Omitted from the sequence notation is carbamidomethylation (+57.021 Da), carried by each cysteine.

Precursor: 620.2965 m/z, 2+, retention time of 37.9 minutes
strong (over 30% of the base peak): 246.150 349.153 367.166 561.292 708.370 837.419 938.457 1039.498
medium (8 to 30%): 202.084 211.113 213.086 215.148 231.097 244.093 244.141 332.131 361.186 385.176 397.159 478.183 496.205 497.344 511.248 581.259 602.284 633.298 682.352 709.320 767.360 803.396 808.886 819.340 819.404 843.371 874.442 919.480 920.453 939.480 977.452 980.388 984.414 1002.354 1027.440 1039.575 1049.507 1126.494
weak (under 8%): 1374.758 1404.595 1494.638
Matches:
1) EATTEFTVDAR (confidence 99%)
Elemental formula: C52H82N14O21
Calculated mass: 1238.5779 Da
Precursor error: +0.4 ppm
Explained intensity: 46%
Bonds covered: 6 of 10
Fragment annotation: 361.186 = y3+ +DAR | 561.292 = y5+ +TV | 708.370 = y6+ +F | 837.419 = y7+ +E | 938.457 = y8+ +T | 1039.498 = y9+ +T | 819.404 = y7-H2O+ | 920.453 = y8-H2O+ | 511.248 = y9-H2O++ | 385.176 = b4-H2O+ | 213.086 = int. TE-H2O | 231.097 = int. TE

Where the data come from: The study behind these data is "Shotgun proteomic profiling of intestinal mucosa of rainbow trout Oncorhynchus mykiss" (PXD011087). Species: Oncorhynchus mykiss. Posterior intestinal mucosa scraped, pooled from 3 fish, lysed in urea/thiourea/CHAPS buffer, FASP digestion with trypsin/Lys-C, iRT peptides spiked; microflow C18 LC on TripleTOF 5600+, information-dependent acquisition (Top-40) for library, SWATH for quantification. Sample conditions: material: posterior intestinal mucosa; treatment: Yersinia ruckeri biotype 2 (A7959-11) bath exposure; time: 3 days post exposure; extract: FASP tryptic digest. Protein digestion was performed with trypsin. MS/MS acquired on TripleTOF 5600.